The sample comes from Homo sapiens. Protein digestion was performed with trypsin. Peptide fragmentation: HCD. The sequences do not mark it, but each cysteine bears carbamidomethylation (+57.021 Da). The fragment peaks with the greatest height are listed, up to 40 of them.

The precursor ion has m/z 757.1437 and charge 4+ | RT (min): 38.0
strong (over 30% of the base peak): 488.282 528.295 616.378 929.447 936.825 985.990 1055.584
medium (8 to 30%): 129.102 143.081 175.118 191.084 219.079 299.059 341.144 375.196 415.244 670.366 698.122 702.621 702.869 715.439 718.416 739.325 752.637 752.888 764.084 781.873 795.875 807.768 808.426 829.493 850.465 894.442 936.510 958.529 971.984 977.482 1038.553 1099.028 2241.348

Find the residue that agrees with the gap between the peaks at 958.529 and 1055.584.
Between the peaks lies a gap of 97.055, matching proline (P), for which the residue mass is 97.053.

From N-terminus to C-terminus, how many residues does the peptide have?
26 amino acid residues.

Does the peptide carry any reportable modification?
Nope.

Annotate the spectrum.
ion	m/z
y9++	528.295
y9	1055.584
b16++	929.447
b17++	985.990
y5	616.378
y4	488.282
precursor-NH3++++	752.888
y21+++	807.768
b13++	795.875
precursor-H2O++++	752.637
y24+++	936.510
b2	219.079
y7	829.493
y22+++	850.465
a2	191.084
y7++	415.244
y20+++	764.084
y6	715.439
y13++	718.416
y3	375.196
y24++++ 13C	702.869
y24++++	702.621
int. PEN	341.144
y8	958.529
y1	175.118
b12++	739.325
b17-NH3++	977.482
y23++++	670.366
y9-NH3	1038.553
b19++	1099.028

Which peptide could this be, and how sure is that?
1. SMEEKMNSQQQRIPVALPENVKLAER | 99%